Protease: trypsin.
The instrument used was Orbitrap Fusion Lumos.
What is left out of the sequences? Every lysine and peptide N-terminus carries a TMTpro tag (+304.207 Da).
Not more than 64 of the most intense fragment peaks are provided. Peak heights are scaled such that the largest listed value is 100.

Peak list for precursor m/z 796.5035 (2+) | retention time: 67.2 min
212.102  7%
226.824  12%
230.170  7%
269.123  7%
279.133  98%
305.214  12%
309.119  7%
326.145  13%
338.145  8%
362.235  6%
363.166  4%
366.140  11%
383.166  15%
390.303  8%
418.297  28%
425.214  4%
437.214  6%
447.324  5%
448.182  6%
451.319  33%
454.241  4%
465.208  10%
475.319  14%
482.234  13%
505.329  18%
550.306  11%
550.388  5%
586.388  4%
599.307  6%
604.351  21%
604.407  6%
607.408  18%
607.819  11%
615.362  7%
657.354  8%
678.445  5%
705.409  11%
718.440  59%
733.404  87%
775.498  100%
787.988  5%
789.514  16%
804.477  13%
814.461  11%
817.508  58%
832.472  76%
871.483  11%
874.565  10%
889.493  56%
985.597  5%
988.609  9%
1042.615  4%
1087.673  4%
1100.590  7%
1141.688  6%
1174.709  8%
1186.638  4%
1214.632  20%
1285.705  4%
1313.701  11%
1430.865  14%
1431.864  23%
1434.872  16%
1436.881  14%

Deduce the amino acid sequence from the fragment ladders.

Neutral mass 1590.992 Da (precursor m/z 796.5035, 2+).

y ladder as read from the C-terminus, with water plus a proton (19.018) as the base:
y1 451.319: +432.301 = K(+304.21)
y2 550.388: +99.069 = V
y3 607.408: +57.020 = G
y4 678.445: +71.037 = A
y5 775.498: +97.053 = P
y6 874.565: +99.067 = V
y7 988.609: +114.044 = N
y8 1087.673: +99.064 = V
y9 1174.709: +87.036 = S
Going from the last y ion to the whole peptide (MH+): 417.29 = L/I with the terminal +304.21

b ions: N-terminus first, starting mass one proton (1.007):
b1 418.297: +417.290 = L/I with the terminal +304.21
b2 505.329: +87.032 = S
b4 718.440: +213.111 = a gap consistent with G + R, or N + V
b5 817.508: +99.068 = V
b7 985.597: +168.089 = a gap consistent with A + P
b8 1042.615: +57.018 = G
b9 1141.688: +99.073 = V
Difference between MH+ less water and the last b ion: 432.30 = K(+304.21)

Match: LSVNVPAGVK, calculated mass 1590.995 Da. Caveat: nothing in these steps tells L from I.

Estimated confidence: 0.99
Assignments:
tag ion 305.214
a1 390.303
b1 418.297
y1 451.319
b2 505.329
y2 550.388
b3-H2O 586.388
y3 607.408
y4 678.445
b4 718.440
y5 775.498
precursor-NH3++ 787.988
a5 789.514
b5 817.508
y6 874.565
b7 985.597
y7 988.609
b8 1042.615
y8 1087.673
b9 1141.688
y9 1174.709